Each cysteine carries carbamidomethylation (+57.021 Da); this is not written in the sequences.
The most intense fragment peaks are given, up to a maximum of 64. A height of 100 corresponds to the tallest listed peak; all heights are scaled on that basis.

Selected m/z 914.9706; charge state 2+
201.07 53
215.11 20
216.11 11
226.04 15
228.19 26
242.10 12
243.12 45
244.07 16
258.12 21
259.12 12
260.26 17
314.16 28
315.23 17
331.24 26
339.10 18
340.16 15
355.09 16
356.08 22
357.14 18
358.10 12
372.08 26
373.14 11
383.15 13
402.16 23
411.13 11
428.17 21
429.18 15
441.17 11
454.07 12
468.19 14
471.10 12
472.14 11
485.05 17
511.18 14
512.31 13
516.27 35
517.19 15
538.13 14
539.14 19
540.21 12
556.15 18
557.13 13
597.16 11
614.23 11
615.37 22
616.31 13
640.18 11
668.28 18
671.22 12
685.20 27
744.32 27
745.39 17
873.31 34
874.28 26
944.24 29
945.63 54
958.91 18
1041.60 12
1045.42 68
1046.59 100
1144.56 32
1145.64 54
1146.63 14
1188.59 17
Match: AELNQEVTAEEVNAALK [confident, 99%]
Molecular formula: C77H129N21O30
Calculated monoisotopic mass: 1827.9214 Da
Error: +2.9 ppm
Matched intensity: 42%
Backbone bonds with an ion: 13 of 16
From protein: Glyceraldehyde-3-phosphate dehydrogenase 1 (gapA, P09124)
Protein positions: 246-262
Taxon: Bacillus subtilis
Measured neutral mass: 1827.927 Da
Termini: one end was not made by the enzyme
Stretches of unproven order: A1-E2, T8-A9, L16-K17
Fragment assignments: 260.26: y_2 | 331.24: y_3 | 402.16: y_4 | 516.27: y_5 | 615.37: y_6 | 744.32: y_7 | 873.31: y_8 | 1045.42: y_10 | 1144.56: y_11 | 201.07: b_2 | 314.16: b_3 | 428.17: b_4 | 556.15: b_5 | 685.20: b_6 | 242.10: y_2-H2O | 243.12: y_2-NH3 | 411.13: b_4-NH3 | 538.13: b_5-H2O | 539.14: b_5-NH3 | 668.28: b_6-NH3 | 517.19: y_5 iso1 | 745.39: y_7 iso1

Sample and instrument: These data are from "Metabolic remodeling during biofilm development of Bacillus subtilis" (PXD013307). The sample was prepared from Bacillus subtilis subsp. subtilis NCIB 3610 = ATCC 6051 = DSM 10. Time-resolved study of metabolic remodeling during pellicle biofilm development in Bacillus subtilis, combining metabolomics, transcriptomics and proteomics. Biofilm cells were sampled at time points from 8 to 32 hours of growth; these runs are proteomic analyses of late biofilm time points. Recorded for this sample: strain: NCIB 3610; material: pellicle biofilm cells; time: 28 h. Cleaved with trypsin. Fragmentation mode: HCD. MS2 resolution: low (0.5 m/z tolerance).